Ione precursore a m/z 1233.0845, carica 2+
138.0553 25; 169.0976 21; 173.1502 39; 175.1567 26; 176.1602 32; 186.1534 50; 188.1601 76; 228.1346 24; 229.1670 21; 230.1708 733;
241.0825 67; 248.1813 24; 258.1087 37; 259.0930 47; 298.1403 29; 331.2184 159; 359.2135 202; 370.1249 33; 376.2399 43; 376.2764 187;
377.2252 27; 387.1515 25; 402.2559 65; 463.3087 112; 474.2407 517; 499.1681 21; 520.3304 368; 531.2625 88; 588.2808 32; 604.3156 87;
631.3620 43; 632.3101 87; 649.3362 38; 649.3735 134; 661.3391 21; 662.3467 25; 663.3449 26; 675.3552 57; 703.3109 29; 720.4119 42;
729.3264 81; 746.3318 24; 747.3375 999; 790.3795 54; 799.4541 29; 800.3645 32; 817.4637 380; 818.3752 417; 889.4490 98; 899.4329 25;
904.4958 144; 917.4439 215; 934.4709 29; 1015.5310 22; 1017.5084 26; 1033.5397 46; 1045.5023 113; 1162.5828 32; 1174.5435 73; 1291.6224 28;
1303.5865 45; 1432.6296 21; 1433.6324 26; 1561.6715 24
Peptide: (+229.16)-EN(+0.98)GTDAVQEEEESPAEGSK(+229.16) (prob. 99%)
Elemental formula: C95[13C]8H163N23[15N]2O44; Calculated mass: 2464.1495 Da; Precursor mass error: +2.0 ppm; Cleavages seen: 18 of 18; Protein match: Hypoxia up-regulated protein 1 (Hyou1, Q9JKR6); Location: 595-613; Species: Mus musculus; Neutral mass: 2464.154 Da; Order taken from the database: none
Peak labels: int. PA 169.0976, int. VQ 228.1346, cleaved tag 230.1708, int. EE-H2O 241.0825, int. QE 258.1087, int. EE 259.0930, int. PAE 298.1403, a1 331.2184, b1 359.2135, y1 376.2764, int. QEE 387.1515, y2 463.3087, b2 474.2407, y3 520.3304, b3 531.2625, a4 604.3156, y4-H2O 631.3620, b4 632.3101, y4 649.3735, y5 720.4119, b5-H2O 729.3264, b5 747.3375, a6 790.3795, y6-H2O 799.4541, b6-H2O 800.3645, y6 817.4637, b6 818.3752, a7 889.4490, b7-H2O 899.4329, y7 904.4958, b7 917.4439, y8-H2O 1015.5310, a8 1017.5084, y8 1033.5397, b8 1045.5023, y9 1162.5828, b9 1174.5435, y10 1291.6224, b10 1303.5865, b11 1432.6296, b11 isotope 1433.6324, b12 1561.6715

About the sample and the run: Species sampled: Mus musculus. The sample: strain: C57BL/6J; material: pancreatic islets.